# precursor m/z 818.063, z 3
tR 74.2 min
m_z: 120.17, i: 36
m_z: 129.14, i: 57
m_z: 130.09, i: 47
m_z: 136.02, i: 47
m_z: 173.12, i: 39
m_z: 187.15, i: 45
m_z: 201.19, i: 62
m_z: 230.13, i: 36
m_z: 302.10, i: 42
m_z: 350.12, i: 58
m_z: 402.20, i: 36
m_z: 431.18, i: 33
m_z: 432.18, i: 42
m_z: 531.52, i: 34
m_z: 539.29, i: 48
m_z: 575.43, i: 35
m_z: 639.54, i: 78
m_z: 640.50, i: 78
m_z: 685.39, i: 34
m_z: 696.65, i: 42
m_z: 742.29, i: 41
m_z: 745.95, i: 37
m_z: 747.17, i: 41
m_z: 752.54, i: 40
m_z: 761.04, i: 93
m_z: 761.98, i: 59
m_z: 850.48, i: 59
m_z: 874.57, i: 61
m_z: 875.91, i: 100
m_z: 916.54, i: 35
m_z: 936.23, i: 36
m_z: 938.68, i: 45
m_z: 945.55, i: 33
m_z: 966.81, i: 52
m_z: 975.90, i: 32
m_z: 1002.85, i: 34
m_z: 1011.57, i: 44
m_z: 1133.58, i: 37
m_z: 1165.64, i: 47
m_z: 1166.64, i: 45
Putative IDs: {"(+42.01)-SGDEEQQEQTIAEDLVVTKYK": "90%"}
Modified residues: acetylation on the N-terminus
Chemical formula: C104H166N26O42
Calculated mass: 2451.1653 Da
Cleavages seen: 6 of 20
Annotated peaks:
ion	m/z
y7	850.48
y1-H2O	129.14
y4	539.29
y10	1165.64
immonium Y	136.02
b2	187.15
y17++	1011.57
b3	302.10
y19++	1133.58
b4	431.18

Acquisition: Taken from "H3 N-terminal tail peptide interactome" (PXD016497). In terms of species, the sample is from Xenopus laevis. Experimental condition: material: egg extract; extract: biotinylated H3.3 N-terminal tail peptide pull-down, streptavidin beads. Enzyme: trypsin. Measured on Orbitrap Fusion (HCD). Fragments were measured at unit resolution, so match them within 0.5 m/z.